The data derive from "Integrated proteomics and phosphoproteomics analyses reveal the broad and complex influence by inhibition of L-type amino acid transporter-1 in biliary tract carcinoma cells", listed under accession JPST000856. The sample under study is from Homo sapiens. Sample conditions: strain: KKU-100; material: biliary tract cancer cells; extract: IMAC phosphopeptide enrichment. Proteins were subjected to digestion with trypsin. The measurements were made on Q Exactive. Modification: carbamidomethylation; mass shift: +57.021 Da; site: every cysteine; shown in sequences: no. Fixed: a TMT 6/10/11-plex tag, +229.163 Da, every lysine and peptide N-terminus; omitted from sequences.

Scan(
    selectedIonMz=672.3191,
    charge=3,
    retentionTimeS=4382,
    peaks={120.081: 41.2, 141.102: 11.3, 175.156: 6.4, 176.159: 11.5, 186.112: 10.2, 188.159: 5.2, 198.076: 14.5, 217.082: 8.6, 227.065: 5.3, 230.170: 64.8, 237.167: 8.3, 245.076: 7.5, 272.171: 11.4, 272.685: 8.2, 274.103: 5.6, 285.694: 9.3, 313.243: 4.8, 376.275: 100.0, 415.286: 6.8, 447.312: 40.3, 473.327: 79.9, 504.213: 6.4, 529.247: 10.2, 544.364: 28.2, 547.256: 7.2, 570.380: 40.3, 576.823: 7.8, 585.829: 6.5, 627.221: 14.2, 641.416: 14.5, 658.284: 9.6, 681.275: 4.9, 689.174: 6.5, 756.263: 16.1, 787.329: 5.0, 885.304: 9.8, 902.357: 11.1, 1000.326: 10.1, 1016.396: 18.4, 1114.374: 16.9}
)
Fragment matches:
376.28 → y1 +K
473.33 → y2 +P
237.17 → y2(2+)
570.38 → y3 +P
285.69 → y3(2+)
641.42 → y4 +A
627.22 → b3 +S[Phospho]DD
756.26 → b4 +E
885.30 → b5 +E
1000.33 → b6 +D
1114.37 → b7 +N
529.25 → b3-H3PO4
658.28 → b4-H3PO4
787.33 → b5-H3PO4
902.36 → b6-H3PO4
1016.40 → b7-H3PO4
217.08 → internal-DE-CO
227.07 → internal-DE-H2O
245.08 → internal-DE
120.08 → Imm-F
230.17 → tag ion
Top hit: S[Phospho]DDEEDNLFAPPK - 99%
Chemical formula: C79[13C]8H134N17[15N]2O33P
Bond coverage: 9 of 12
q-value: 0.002
Peptide ends: one end was not made by the enzyme
Residues whose order the peaks leave open: S1-D3, L8-F9